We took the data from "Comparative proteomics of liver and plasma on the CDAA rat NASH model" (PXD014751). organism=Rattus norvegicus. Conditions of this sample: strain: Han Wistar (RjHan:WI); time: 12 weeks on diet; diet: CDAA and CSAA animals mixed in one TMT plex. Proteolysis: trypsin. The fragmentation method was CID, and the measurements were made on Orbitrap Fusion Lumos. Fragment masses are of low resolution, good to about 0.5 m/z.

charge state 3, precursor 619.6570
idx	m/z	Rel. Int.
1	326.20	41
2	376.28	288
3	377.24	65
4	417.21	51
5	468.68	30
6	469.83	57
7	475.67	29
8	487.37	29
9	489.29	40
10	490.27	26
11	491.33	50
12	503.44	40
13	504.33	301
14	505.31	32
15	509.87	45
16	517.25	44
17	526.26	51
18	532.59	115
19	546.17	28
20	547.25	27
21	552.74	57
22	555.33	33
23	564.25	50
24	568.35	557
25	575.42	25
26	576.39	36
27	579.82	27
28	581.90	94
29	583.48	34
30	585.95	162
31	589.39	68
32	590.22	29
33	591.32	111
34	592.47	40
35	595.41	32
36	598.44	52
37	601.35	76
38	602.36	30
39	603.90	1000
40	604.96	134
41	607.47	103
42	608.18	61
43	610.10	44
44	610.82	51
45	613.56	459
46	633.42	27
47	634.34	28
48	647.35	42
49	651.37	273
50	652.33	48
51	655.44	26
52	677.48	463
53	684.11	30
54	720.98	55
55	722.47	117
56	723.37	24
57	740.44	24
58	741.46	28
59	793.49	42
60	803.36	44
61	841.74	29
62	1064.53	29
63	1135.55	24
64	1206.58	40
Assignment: [+229.1629]-EFTPC[+57.0215]AQ[+0.9840]AAFQK[+229.1629]
How sure: 65%
Runners-up: n/a
Observed mass: 1855.949 Da
Assigned peaks: 376.28 y1; 377.24 y1 13C; 504.33 y2; 505.31 y2 13C; 532.59 b7++; 568.35 b8++; 603.90 b9++; 607.47 b3; 613.56 precursor-H2O+++; 633.42 y3-H2O; 634.34 y3-NH3; 651.37 y3; 652.33 y3 13C; 677.48 b10++; 722.47 y4; 723.37 y4 13C; 793.49 y5; 1064.53 b7; 1135.55 b8; 1206.58 b9